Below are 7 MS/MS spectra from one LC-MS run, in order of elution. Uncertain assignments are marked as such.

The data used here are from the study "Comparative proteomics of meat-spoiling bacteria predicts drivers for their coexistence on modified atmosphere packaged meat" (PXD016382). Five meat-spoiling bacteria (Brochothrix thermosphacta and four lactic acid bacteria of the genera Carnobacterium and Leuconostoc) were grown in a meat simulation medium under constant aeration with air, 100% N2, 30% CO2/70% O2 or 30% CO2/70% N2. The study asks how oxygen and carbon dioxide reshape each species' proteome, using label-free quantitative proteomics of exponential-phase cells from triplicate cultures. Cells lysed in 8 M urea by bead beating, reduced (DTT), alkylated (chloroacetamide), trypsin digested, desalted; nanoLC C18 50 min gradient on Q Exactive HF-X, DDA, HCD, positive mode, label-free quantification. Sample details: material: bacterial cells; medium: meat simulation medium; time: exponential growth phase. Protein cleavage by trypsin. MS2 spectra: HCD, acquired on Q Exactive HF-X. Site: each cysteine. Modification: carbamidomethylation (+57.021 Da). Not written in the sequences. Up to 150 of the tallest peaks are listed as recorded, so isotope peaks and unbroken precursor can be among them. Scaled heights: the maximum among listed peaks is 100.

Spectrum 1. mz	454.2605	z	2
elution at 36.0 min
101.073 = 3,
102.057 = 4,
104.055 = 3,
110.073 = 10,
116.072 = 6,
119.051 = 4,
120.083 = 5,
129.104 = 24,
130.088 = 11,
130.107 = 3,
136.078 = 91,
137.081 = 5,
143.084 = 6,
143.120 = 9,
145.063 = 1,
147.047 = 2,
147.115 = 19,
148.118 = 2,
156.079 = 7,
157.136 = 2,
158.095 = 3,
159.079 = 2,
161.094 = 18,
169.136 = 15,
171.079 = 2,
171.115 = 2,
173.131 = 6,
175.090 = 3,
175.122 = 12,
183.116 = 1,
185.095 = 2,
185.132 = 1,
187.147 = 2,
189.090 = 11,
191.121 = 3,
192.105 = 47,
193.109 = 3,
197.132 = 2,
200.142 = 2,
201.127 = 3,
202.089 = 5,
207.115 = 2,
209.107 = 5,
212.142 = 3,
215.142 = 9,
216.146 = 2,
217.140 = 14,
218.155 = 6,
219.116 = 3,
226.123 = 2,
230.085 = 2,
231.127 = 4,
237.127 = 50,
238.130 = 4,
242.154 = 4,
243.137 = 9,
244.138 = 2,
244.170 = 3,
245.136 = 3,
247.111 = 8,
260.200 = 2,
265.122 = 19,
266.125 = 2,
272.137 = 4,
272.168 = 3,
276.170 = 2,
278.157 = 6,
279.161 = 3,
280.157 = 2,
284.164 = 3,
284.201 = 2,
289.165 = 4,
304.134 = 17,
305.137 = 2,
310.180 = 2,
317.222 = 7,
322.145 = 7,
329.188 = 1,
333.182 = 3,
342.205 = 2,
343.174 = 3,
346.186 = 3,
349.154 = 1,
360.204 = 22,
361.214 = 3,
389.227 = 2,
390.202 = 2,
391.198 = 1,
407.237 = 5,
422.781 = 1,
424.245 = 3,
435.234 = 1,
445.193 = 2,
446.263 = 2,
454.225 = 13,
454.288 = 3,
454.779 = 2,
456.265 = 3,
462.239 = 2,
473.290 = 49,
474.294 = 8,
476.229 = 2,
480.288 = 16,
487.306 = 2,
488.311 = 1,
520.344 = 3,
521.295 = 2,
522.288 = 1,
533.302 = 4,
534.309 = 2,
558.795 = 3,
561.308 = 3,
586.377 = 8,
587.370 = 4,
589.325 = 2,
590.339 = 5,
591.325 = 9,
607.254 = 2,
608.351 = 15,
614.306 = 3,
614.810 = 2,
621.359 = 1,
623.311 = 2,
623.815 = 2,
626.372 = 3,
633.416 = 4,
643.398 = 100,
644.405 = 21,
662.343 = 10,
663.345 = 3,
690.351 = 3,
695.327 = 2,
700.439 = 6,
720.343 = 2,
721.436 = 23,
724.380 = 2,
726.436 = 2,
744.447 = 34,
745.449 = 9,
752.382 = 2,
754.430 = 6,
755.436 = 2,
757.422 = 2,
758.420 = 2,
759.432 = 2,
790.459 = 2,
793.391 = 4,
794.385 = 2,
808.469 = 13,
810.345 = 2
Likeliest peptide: YTGILANR - 0.99
Fragment assignments: {"175.122": "y1", "289.165": "y2", "360.204": "y3", "473.290": "y4", "586.377": "y5", "643.398": "y6", "744.447": "y7", "265.122": "b2", "322.145": "b3", "435.234": "b4", "158.095": "y1-NH3", "272.137": "y2-NH3", "343.174": "y3-NH3", "456.265": "y4-NH3", "626.372": "y6-NH3", "726.436": "y7-H2O", "247.111": "b2-H2O", "304.134": "b3-H2O", "237.127": "a2", "407.237": "a4", "143.120": "int GI-CO", "157.136": "int LA-CO", "159.079": "int TG", "171.115": "int GI", "185.132": "int LA", "284.201": "int GIL", "136.078": "imm. Y", "137.081": "imm. Y M+1", "238.130": "a2 M+1", "266.125": "b2 M+1", "305.137": "b3-H2O M+1", "474.294": "y4 M+1", "644.405": "y6 M+1", "745.449": "y7 M+1"}
Apparently also in the isolation window: LMESLDAK (2+), giving y1 147.115, y2 218.155, b2 245.136, y3 333.182, y5 533.302, y6 662.343, y7 793.391

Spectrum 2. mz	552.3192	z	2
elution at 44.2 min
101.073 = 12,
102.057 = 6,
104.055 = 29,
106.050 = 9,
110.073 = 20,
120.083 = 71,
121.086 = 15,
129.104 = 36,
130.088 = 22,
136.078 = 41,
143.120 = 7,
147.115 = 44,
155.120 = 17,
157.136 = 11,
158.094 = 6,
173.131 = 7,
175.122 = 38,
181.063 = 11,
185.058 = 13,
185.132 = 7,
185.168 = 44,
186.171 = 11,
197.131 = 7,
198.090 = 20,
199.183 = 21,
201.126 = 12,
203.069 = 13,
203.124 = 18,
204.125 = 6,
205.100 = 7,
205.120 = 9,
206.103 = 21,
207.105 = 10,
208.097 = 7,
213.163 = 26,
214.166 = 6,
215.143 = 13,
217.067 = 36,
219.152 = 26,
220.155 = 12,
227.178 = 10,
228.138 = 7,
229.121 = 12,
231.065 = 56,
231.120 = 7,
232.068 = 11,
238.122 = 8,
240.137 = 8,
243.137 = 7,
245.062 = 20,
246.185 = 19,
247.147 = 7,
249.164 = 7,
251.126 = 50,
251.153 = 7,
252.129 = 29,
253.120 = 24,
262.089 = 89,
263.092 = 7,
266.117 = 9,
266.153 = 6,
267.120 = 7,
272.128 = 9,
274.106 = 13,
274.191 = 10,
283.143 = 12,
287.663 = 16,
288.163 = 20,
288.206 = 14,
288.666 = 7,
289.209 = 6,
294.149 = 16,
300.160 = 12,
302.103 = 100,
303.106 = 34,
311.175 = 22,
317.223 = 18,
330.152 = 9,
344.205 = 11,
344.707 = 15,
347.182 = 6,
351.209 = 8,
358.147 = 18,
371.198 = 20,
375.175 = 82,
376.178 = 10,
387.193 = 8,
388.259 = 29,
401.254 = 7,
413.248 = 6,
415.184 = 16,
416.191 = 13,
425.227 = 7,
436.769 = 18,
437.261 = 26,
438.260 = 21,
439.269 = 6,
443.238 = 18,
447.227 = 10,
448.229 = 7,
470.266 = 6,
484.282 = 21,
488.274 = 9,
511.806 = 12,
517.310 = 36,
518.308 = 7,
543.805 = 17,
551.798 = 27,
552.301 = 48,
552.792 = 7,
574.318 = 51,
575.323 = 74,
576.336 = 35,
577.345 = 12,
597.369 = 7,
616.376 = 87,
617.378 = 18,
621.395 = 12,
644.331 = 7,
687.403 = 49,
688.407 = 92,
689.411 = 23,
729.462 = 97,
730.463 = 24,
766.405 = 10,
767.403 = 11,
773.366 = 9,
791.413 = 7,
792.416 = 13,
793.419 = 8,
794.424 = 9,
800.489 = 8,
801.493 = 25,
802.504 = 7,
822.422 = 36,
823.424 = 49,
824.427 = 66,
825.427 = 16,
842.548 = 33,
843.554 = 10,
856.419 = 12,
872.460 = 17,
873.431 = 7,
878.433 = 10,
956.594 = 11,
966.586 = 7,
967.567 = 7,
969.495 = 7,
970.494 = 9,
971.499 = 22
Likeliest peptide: M(ox)NLLVEAAVK - 0.99
Fragment assignments: {"147.115": "y1", "246.185": "y2", "317.223": "y3", "388.259": "y4", "517.310": "y5", "616.376": "y6", "729.462": "y7", "842.548": "y8", "956.594": "y9", "262.089": "b2", "375.175": "b3", "129.104": "y1-H2O", "130.088": "y1-NH3", "198.090": "b2-CH4SO", "245.062": "b2-NH3", "311.175": "b3-CH4SO", "358.147": "b3-NH3", "347.182": "a3", "543.805": "parent-NH3^2", "272.128": "int EAA", "300.160": "int VEA", "371.198": "int VEAA", "413.248": "int LVEA", "102.057": "imm. E", "104.055": "imm. M", "263.092": "b2 M+1", "376.178": "b3 M+1", "617.378": "y6 M+1", "730.463": "y7 M+1", "843.554": "y8 M+1"}

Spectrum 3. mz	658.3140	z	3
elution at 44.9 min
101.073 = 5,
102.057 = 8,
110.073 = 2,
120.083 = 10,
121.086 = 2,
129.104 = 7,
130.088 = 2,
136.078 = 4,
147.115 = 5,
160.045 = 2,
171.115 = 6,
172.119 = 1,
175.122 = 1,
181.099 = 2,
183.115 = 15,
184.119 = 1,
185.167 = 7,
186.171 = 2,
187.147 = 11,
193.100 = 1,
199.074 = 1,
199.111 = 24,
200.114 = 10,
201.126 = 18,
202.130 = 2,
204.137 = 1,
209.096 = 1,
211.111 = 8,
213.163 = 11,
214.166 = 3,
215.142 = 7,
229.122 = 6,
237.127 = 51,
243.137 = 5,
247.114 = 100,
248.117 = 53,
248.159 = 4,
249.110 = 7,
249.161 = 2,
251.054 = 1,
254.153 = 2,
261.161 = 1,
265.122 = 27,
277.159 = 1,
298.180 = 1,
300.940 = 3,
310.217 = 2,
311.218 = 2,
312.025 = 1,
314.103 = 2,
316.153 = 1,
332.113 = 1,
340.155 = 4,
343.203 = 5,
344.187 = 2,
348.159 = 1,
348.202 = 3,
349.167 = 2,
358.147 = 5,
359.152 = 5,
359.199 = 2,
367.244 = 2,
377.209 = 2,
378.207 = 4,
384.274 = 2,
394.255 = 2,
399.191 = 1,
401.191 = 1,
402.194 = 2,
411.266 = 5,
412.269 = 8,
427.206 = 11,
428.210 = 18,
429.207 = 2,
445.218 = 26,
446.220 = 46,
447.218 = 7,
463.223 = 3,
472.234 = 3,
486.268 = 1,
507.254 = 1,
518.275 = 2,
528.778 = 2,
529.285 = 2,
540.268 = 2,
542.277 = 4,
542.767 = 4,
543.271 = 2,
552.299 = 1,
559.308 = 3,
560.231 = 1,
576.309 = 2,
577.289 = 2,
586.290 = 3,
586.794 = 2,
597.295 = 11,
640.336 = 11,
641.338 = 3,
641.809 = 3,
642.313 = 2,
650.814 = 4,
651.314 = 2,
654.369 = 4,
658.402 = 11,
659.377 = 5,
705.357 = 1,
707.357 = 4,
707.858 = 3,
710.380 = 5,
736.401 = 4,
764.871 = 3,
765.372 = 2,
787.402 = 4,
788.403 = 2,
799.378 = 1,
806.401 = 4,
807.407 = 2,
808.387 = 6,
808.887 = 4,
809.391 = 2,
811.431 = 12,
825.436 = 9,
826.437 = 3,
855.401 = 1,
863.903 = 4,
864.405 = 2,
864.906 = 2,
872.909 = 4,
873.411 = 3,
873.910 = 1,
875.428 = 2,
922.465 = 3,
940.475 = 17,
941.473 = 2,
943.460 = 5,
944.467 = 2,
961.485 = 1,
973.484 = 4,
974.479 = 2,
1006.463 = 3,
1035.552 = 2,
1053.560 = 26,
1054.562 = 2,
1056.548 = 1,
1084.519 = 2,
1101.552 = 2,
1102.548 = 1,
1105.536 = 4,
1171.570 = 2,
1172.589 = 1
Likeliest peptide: EVESDLEDIHTELDSNK - 0.90
Fragment assignments: {"147.115": "y1", "261.161": "y2", "463.223": "y4", "576.309": "y5", "705.357": "y6", "806.401": "y7", "943.460": "y8", "472.234": "y8^2", "1056.548": "y9", "528.778": "y9^2", "1171.570": "y10", "586.290": "y10^2", "650.814": "y11^2", "707.357": "y12^2", "764.871": "y13^2", "808.387": "y14^2", "872.909": "y15^2", "229.122": "b2", "560.231": "b5", "129.104": "y1-H2O", "130.088": "y1-NH3", "577.289": "y10-H2O^2", "641.809": "y11-H2O^2", "799.378": "y14-H2O^2", "863.903": "y15-H2O^2", "211.111": "b2-H2O", "340.155": "b3-H2O", "102.057": "a1", "201.126": "a2", "110.073": "imm. H", "202.130": "a2 M+1", "586.794": "y10^2 M+1", "642.313": "y11-H2O^2 M+1", "651.314": "y11^2 M+1", "707.858": "y12^2 M+1", "765.372": "y13^2 M+1", "807.407": "y7 M+1", "808.887": "y14^2 M+1", "809.391": "y14^2 M+2", "864.405": "y15-H2O^2 M+1", "864.906": "y15-H2O^2 M+2", "873.411": "y15^2 M+1", "873.910": "y15^2 M+2", "944.467": "y8 M+1"}

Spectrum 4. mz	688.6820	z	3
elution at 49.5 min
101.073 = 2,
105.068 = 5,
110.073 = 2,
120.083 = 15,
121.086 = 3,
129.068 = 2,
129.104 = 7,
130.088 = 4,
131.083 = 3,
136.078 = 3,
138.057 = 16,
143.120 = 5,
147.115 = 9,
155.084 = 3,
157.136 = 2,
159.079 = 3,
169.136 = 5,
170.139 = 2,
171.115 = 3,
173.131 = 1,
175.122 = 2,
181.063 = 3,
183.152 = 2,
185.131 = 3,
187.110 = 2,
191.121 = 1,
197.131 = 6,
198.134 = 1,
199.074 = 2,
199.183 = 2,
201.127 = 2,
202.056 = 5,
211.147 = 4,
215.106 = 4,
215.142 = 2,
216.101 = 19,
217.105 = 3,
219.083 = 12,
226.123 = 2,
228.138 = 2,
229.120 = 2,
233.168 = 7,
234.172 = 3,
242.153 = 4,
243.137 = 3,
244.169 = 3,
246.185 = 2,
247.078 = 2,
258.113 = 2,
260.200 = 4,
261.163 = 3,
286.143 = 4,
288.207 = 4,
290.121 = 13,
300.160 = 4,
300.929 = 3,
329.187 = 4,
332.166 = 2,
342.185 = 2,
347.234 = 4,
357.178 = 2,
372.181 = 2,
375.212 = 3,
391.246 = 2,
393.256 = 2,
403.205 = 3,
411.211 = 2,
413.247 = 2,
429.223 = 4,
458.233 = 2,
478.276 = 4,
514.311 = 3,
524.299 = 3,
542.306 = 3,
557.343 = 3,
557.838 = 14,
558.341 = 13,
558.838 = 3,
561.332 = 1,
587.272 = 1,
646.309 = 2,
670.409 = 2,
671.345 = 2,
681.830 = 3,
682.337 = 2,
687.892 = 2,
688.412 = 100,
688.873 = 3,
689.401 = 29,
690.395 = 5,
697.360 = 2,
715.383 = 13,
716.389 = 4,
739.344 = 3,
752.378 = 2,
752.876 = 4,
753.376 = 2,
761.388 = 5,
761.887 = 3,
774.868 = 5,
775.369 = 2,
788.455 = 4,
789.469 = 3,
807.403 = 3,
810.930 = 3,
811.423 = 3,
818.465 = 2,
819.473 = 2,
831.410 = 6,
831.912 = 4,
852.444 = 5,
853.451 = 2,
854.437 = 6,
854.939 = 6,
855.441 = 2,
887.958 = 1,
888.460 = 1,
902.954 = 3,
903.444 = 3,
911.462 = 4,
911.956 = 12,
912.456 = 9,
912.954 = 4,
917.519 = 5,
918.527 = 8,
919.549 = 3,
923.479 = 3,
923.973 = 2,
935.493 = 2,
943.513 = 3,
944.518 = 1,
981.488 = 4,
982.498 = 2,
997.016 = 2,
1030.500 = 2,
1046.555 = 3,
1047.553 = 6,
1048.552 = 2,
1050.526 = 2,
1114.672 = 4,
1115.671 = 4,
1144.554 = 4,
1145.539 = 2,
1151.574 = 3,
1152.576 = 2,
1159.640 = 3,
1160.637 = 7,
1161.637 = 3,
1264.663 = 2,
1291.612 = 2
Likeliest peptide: AM(ox)AILADAFYEHPSNELR - 0.90
Fragment assignments: {"175.122": "y1", "288.207": "y2", "715.383": "y6", "852.444": "y7", "981.488": "y8", "1144.554": "y9", "1291.612": "y10", "681.830": "y11^2", "739.344": "y12^2", "774.868": "y13^2", "831.410": "y14^2", "887.958": "y15^2", "923.479": "y16^2", "219.083": "b2", "290.121": "b3", "403.205": "b4", "155.084": "b2-CH4SO", "226.123": "b3-CH4SO", "375.212": "a4", "258.113": "int ADA", "300.160": "int LAD", "332.166": "int M(ox)AI", "413.247": "int ILAD", "110.073": "imm. H", "120.083": "imm. F", "136.078": "imm. Y", "121.086": "imm. F M+1", "682.337": "y11^2 M+1", "716.389": "y6 M+1", "775.369": "y13^2 M+1", "831.912": "y14^2 M+1", "853.451": "y7 M+1", "888.460": "y15^2 M+1", "982.498": "y8 M+1"}

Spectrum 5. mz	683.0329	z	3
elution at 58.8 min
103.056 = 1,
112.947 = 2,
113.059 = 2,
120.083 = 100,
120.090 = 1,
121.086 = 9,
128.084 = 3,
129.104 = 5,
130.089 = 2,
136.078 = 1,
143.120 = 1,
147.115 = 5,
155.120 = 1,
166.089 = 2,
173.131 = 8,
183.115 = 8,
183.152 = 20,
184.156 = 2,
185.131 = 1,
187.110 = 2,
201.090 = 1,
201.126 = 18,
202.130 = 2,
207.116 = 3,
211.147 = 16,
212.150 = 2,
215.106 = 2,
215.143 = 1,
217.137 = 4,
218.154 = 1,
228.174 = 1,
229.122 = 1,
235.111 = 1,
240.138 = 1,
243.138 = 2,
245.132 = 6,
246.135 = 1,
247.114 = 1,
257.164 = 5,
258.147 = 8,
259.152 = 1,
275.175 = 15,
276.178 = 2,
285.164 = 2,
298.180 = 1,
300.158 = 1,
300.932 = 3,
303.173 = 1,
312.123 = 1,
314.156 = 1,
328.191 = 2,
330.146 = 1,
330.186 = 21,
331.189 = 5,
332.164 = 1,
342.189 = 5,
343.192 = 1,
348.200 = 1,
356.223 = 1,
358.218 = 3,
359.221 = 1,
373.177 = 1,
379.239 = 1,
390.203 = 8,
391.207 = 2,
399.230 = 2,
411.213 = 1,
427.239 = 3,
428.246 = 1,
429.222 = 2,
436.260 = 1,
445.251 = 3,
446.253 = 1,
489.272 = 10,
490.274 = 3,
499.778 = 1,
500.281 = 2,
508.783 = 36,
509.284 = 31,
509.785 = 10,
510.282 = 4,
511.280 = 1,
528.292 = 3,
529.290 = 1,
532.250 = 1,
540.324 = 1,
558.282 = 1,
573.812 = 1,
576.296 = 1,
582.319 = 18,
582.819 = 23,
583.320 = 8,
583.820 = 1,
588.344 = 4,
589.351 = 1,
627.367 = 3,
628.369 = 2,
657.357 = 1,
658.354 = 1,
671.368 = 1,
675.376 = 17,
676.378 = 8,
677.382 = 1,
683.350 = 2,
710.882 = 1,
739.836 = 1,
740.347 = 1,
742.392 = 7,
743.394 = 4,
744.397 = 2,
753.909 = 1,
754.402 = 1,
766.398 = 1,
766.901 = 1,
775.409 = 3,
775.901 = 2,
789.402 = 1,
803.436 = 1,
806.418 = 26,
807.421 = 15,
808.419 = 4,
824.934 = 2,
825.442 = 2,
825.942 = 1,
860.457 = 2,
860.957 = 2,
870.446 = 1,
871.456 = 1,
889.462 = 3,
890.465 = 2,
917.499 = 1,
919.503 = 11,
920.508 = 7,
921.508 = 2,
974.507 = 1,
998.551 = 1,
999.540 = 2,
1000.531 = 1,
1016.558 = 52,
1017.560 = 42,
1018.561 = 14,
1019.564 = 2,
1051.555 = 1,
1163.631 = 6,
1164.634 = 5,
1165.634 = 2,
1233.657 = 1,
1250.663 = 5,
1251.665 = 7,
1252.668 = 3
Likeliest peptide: VDLAVEEEDIQKLEAFAK - 0.90
Fragment assignments: {"147.115": "y1", "218.154": "y2", "183.115": "y3^2", "436.260": "y4", "710.882": "y12^2", "775.409": "y13^2", "824.934": "y14^2", "860.457": "y15^2", "974.507": "y17^2", "215.106": "b2", "328.191": "b3", "399.230": "b4", "806.418": "b14^2", "129.104": "y1-H2O", "130.089": "y1-NH3", "201.126": "y2-NH3", "348.200": "y3-NH3", "766.398": "y13-H2O^2", "187.110": "a2", "300.158": "int DLA", "120.083": "imm. F", "121.086": "imm. F M+1", "202.130": "y2-NH3 M+1", "766.901": "y13-H2O^2 M+1", "825.442": "y14^2 M+1", "825.942": "y14^2 M+2", "860.957": "y15^2 M+1"}
Apparently also in the isolation window: ISFPIMSVVDQK (2+), giving y2 275.175, y3 390.203, b4 445.251, y4 489.272, y5 588.344, y6 675.376, y8 919.503, y9 1016.558, y10 1163.631, y11 1250.663

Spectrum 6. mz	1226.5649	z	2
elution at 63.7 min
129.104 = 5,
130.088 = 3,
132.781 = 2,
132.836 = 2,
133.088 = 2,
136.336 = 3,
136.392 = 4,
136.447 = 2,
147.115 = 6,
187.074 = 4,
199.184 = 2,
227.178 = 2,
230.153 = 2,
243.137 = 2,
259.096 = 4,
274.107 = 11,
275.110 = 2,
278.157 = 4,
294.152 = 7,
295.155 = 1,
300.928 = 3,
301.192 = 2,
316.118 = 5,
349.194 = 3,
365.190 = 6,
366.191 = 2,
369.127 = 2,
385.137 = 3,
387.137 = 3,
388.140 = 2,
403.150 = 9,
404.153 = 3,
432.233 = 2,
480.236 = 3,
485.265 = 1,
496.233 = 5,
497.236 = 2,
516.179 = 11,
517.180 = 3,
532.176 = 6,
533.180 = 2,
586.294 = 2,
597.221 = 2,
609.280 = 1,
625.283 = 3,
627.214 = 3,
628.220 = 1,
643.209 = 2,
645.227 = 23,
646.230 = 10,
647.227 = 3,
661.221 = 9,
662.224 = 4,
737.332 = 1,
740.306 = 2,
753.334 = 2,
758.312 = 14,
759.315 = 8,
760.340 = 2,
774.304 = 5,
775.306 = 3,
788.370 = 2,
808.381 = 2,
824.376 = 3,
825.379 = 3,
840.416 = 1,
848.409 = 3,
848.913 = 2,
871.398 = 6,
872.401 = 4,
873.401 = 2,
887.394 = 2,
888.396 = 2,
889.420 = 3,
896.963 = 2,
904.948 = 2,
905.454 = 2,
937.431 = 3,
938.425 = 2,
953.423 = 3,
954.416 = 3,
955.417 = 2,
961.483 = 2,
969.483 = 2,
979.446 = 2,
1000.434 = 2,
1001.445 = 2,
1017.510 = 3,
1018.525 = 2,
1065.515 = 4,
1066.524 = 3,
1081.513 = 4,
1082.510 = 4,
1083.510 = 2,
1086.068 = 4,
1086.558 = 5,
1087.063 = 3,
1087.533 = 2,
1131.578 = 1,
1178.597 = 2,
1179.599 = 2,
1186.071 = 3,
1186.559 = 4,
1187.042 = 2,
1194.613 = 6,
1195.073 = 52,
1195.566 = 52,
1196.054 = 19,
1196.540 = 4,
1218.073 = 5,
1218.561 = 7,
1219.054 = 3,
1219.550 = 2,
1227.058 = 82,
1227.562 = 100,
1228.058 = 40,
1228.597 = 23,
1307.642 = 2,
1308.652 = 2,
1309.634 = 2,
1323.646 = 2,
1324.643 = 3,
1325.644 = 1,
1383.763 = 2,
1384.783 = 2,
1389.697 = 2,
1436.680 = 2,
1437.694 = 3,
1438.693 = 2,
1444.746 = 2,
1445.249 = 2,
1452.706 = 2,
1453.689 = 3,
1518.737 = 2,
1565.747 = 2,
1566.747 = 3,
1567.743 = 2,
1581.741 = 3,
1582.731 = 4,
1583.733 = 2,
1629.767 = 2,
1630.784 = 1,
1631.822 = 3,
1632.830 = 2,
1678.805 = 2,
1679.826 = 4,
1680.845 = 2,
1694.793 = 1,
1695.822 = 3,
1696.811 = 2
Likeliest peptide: (pyro)-QMSGEEILEEEIKEAQEMAM(ox)K - 0.75; (pyro)-QMSGEEILEEEIKEAQEM(ox)AMK - 0.25
The fragments leave the site open.
Fragment assignments (top candidate): {"147.115": "y1", "294.152": "y2", "365.190": "y3", "496.233": "y4", "625.283": "y5", "753.334": "y6", "824.376": "y7", "953.423": "y8", "1081.513": "y9", "1323.646": "y11", "1581.741": "y13", "387.137": "b4", "516.179": "b5", "645.227": "b6", "758.312": "b7", "871.398": "b8", "1000.434": "b9", "129.104": "y1-H2O", "130.088": "y1-NH3", "230.153": "y2-CH4SO", "301.192": "y3-CH4SO", "432.233": "y4-CH4SO", "889.420": "y8-CH4SO", "1017.510": "y9-CH4SO", "369.127": "b4-H2O", "627.214": "b6-H2O", "740.306": "b7-H2O", "274.107": "int SGE", "316.118": "int GEE", "388.140": "int EEE", "403.150": "int SGEE", "485.265": "int EEIL", "275.110": "int SGE M+1", "295.155": "y2 M+1", "366.191": "y3 M+1", "404.153": "int SGEE M+1", "497.236": "y4 M+1", "517.180": "b5 M+1", "628.220": "b6-H2O M+1", "646.230": "b6 M+1", "647.227": "b6 M+2", "759.315": "b7 M+1", "825.379": "y7 M+1", "872.401": "b8 M+1", "873.401": "b8 M+2", "1001.445": "b9 M+1", "1082.510": "y9 M+1", "1083.510": "y9 M+2", "1324.643": "y11 M+1", "1325.644": "y11 M+2", "1582.731": "y13 M+1", "1583.733": "y13 M+2"}

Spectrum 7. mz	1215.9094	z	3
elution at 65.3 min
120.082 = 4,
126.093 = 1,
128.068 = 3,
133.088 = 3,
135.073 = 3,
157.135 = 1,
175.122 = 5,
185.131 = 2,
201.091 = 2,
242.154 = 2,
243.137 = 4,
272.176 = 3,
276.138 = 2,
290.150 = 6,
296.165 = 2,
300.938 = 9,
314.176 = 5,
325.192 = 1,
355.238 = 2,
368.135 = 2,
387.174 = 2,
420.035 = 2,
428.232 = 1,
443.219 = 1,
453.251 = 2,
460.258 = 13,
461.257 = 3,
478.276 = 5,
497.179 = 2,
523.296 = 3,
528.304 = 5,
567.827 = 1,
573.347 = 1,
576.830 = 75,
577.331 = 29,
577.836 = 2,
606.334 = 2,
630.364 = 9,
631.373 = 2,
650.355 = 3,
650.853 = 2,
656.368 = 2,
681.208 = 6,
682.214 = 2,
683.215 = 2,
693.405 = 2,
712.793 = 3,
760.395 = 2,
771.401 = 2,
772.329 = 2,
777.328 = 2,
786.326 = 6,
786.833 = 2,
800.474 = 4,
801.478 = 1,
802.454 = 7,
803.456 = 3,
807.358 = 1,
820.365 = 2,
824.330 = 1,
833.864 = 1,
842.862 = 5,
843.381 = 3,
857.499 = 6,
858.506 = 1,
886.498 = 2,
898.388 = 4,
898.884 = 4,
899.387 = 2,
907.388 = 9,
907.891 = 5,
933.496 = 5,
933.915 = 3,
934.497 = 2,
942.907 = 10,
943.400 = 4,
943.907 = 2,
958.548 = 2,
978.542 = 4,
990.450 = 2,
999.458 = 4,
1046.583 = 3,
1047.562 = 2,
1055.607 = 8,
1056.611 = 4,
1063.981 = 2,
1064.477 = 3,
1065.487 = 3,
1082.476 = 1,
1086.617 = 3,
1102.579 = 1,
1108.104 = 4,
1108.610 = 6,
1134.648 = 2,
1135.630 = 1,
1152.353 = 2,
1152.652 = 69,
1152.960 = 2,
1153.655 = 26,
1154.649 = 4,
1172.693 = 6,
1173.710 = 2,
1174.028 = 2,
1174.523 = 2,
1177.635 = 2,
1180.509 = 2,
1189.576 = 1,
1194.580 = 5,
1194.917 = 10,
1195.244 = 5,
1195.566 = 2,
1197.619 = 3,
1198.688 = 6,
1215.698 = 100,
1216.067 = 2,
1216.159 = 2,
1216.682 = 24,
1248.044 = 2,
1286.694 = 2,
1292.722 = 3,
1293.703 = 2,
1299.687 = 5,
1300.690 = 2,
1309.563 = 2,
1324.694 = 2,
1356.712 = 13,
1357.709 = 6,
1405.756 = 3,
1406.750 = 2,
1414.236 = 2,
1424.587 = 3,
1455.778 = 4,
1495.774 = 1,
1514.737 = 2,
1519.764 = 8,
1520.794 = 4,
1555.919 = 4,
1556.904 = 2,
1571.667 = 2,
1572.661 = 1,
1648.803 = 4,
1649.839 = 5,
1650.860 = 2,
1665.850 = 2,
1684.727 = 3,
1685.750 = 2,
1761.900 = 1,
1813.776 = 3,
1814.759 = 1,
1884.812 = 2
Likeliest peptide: AEGNDEAHQLDEDFLEALEYGM(ox)PPTGGLGIGIDR - 0.99
Fragment assignments: {"175.122": "y1", "290.150": "y2", "460.258": "y4", "573.347": "y5", "630.364": "y6", "800.474": "y8", "857.499": "y9", "958.548": "y10", "1055.607": "y11", "528.304": "y11^2", "1152.652": "y12", "576.830": "y12^2", "1299.687": "y13", "650.355": "y13^2", "1356.712": "y14", "1519.764": "y15", "760.395": "y15^2", "1648.803": "y16", "1761.900": "y17", "201.091": "b2", "824.330": "b8", "1065.487": "b10", "1180.509": "b11", "1309.563": "b12", "1424.587": "b13", "712.793": "b13^2", "1571.667": "b14", "786.326": "b14^2", "1684.727": "b15", "842.862": "b15^2", "1813.776": "b16", "907.388": "b16^2", "1884.812": "b17", "942.907": "b17^2", "999.458": "b18^2", "1063.981": "b19^2", "1174.028": "b21^2", "1134.648": "y12-H2O", "1135.630": "y12-NH3", "567.827": "y12-H2O^2", "1455.778": "y15-CH4SO", "1102.579": "y21-H2O^2", "777.328": "b14-H2O^2", "833.864": "b15-H2O^2", "898.388": "b16-H2O^2", "933.915": "b17-H2O^2", "990.450": "b18-H2O^2", "1194.580": "parent-CH4SO^3", "157.135": "int AL-CO", "185.131": "int AL", "242.154": "int QL", "243.137": "int LE", "296.165": "int PPT", "314.176": "int LEA", "368.135": "int YGM(ox)", "443.219": "int EALE", "497.179": "int EYGM(ox)", "523.296": "int PPTGGL", "120.082": "imm. F", "461.257": "y4 M+1", "577.331": "y12^2 M+1", "577.836": "y12^2 M+2", "631.373": "y6 M+1", "650.853": "y13^2 M+1", "786.833": "b14^2 M+1", "801.478": "y8 M+1", "858.506": "y9 M+1", "898.884": "b16-H2O^2 M+1", "899.387": "b16-H2O^2 M+2", "907.891": "b16^2 M+1", "943.400": "b17^2 M+1", "943.907": "b17^2 M+2", "1056.611": "y11 M+1", "1064.477": "b19^2 M+1", "1153.655": "y12 M+1", "1154.649": "y12 M+2", "1174.523": "b21^2 M+1", "1194.917": "parent-CH4SO^3 M+1", "1195.244": "parent-CH4SO^3 M+2", "1300.690": "y13 M+1", "1357.709": "y14 M+1", "1572.661": "b14 M+1"}